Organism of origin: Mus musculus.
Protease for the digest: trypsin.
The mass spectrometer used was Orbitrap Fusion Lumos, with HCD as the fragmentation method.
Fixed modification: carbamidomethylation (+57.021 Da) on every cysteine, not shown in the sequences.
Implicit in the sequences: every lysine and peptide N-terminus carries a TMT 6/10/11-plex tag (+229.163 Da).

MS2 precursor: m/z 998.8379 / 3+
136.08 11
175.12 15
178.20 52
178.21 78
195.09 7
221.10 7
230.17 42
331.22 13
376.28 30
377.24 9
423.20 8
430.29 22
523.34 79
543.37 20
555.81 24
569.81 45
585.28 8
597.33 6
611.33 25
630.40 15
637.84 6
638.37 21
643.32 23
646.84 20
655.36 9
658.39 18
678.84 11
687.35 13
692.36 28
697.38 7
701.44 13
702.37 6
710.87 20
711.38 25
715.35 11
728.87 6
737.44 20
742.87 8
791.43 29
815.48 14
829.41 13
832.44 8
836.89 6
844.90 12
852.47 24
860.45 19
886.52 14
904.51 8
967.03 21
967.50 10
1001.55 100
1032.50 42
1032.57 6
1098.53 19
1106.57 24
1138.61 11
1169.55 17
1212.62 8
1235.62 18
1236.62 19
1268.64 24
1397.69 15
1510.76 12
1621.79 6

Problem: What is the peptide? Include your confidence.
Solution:
- TVLSANADHM[+15.9949]AQIEGLMDDVDFK (confidence 99%)

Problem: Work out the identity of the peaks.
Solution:
1001.55  b8
523.34  y2
569.81  b9^2
230.17  cleaved tag
376.28  y1
852.47  y5
1268.64  y9
643.32  b10^2
430.29  b2
638.37  y3
543.37  b3
737.44  y4
1098.53  y7
630.40  b4
1397.69  y10
815.48  b6
886.52  b7
701.44  b5
331.22  b1
1510.76  y11
1138.61  b9
678.84  b11^2
967.50  y6
742.87  b12^2
1621.79  y12-17